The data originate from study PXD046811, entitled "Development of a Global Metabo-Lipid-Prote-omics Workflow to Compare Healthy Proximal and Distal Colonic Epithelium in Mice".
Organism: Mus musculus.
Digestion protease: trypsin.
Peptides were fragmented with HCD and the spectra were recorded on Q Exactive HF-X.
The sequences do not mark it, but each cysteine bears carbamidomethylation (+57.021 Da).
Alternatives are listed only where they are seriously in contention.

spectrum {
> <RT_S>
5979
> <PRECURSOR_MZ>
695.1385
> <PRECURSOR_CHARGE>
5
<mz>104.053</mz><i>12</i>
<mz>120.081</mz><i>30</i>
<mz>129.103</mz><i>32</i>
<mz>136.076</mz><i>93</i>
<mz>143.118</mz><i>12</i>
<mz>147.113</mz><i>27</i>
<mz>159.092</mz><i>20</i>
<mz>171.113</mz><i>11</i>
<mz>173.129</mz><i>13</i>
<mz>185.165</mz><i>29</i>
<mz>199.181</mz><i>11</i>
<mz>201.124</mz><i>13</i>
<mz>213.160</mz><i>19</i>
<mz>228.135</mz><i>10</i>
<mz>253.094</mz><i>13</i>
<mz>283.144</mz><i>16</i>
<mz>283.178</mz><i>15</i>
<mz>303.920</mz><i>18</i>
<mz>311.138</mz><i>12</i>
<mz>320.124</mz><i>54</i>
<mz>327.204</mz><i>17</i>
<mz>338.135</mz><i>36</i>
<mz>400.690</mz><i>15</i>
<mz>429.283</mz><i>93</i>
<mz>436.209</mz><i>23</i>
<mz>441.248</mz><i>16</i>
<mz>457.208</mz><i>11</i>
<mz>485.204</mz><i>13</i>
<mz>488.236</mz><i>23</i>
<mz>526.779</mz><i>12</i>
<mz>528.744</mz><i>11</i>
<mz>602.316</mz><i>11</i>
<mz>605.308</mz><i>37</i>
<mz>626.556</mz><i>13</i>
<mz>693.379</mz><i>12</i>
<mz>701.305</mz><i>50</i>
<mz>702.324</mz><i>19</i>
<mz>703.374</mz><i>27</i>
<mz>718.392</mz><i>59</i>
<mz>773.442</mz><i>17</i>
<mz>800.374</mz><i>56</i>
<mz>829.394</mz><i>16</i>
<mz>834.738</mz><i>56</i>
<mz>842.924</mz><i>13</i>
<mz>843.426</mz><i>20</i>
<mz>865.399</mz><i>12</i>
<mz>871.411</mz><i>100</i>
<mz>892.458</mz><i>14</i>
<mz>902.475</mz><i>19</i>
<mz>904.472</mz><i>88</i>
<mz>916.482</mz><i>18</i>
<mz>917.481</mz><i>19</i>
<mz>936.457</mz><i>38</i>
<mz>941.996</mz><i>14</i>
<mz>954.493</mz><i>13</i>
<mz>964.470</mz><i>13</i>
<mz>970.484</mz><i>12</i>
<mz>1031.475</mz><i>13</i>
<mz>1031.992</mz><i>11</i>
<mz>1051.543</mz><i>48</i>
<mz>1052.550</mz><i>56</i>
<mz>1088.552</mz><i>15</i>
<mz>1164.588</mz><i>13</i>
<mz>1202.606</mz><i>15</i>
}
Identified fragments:
147.113: y1
429.283: y4
773.442: y7
902.475: y8
1088.552: y9
1202.606: y10
1031.475: y18 2+
834.738: y22 3+
253.094: b2
701.305: b6
800.374: b7
400.690: b7 2+
871.411: b8
436.209: b8 2+
970.484: b9
129.103: y1-H2O
283.178: PGK internal
327.204: PTK internal
441.248: PTKN internal
104.053: M immonium
120.081: F immonium
159.092: W immonium
Proposed sequence: DHPFGFVAVPTKNPDGTMNLMNWECAIPGKK (90%)
Mods: only the fixed ones
Elemental formula: C155H235N41O44S3
Monoisotopic mass: 3470.6574 Da
Error: -0.4 ppm
Explained intensity: 40%
Taxon: Mus musculus
Neutral mass: 3470.656 Da
Residues whose order the peaks leave open: D1-H2, P3-F6, P10-N13, P14-M21, C25-I27, P28-K30
Probable second peptide in the scan: SSYFWLCNALK [z=2] - b3 338.135, b4 485.204, y5 605.308, y6 718.392, y7 904.472, y8 1051.543